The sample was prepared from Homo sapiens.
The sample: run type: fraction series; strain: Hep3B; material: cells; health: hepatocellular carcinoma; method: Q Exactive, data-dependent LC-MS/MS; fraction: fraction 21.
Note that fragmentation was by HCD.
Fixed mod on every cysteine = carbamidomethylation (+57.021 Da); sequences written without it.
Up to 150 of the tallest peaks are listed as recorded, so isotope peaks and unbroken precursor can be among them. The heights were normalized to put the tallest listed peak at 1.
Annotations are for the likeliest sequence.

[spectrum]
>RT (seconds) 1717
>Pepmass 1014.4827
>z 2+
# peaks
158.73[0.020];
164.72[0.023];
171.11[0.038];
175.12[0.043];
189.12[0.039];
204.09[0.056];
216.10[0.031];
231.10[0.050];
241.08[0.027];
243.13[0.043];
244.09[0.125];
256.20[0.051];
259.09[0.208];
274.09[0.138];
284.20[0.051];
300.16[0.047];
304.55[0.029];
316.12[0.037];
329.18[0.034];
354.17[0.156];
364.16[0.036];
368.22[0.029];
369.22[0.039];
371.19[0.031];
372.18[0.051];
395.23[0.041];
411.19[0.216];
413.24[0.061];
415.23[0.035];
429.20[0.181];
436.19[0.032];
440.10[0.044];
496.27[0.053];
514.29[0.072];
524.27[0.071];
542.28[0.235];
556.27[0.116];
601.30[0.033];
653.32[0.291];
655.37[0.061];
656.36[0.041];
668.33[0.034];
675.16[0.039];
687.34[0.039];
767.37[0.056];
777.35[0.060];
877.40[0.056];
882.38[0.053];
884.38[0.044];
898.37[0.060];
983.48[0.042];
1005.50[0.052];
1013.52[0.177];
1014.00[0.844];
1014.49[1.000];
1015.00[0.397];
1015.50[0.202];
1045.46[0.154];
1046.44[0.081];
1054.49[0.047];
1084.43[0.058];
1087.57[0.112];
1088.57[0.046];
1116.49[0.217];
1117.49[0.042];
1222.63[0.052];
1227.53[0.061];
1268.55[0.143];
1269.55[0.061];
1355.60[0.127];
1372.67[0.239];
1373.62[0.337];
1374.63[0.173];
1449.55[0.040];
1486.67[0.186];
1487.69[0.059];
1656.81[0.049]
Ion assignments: 171.11 internal-LG, 231.10 a2, 241.08 b2-H2O, 243.13 internal-EL, 259.09 b2, 284.20 internal-LGL, 300.16 internal-ELG, 354.17 b3-H2O, 364.16 internal-PHE, 371.19 internal-IEQ, 372.18 b3, 411.19 b4-H2O, 413.24 internal-ELGL, 429.20 b4, 514.29 a5, 524.27 b5-H2O, 542.28 b5, 556.27 y5, 653.32 y6, 655.37 b6, 656.36 b6 13C, 767.37 y7, 882.38 y8, 1045.46 y9, 1116.49 y10, 1117.49 y10 13C, 1227.53 y11-NH3, 1355.60 y12-H2O, 1373.62 y12, 1374.63 y12 13C, 1486.67 y13, 1656.81 y15
Leading candidate: EELGLIEQAYDNPHEALS
Posterior probability: 0.99
Mods: none; Elemental formula: C88H134N22O33; Matched intensity: 42%; Precursor neutral mass: 2026.951 Da; Residues the ladder does not order: E7-Q8, H14-S18